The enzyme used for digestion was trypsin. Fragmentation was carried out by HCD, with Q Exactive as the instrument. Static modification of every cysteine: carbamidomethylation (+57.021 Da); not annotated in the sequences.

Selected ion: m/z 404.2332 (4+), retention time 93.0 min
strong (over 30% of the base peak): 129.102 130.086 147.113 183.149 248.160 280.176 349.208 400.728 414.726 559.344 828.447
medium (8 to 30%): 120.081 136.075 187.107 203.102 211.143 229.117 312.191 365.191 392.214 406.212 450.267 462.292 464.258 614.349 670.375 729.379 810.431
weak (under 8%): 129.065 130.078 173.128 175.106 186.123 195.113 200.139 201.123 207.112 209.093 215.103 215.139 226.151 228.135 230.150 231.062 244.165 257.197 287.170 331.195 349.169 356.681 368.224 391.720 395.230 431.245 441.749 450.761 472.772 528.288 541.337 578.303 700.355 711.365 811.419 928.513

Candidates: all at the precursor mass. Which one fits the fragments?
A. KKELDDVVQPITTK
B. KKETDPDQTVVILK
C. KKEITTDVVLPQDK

Option A. In terms of matched b and y ions, the counts are 16 for A, 3 for B and 3 for C.

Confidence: 99%
Explained peaks: y1+ 147.113, y2+ 248.160, y3+ 349.208, y3++ 175.106, y4+ 462.292, y5+ 559.344, y5++ 280.176, b2+ 257.197, b2++ 129.102, b5+ 614.349, b6+ 729.379, b6++ 365.191, b7+ 828.447, b7++ 414.726, b8++ 464.258, b9++ 528.288, y1-NH3+ 130.086, y2-H2O+ 230.150, y3-H2O+ 331.195, y5-H2O+ 541.337, y6-NH3+ 670.375, b3-H2O+ 368.224, b6-H2O+ 711.365, b6-NH3++ 356.681, b7-H2O+ 810.431, b7-NH3+ 811.419, b7-NH3++ 406.212, internal PI-CO 183.149, internal DV-CO 187.107, internal VQ-CO 200.139, internal LD-CO 201.123, internal TT 203.102, internal PI 211.143, internal DV 215.103, internal IT 215.139, internal VQ 228.135, internal LD 229.117, internal DD 231.062, internal PIT 312.191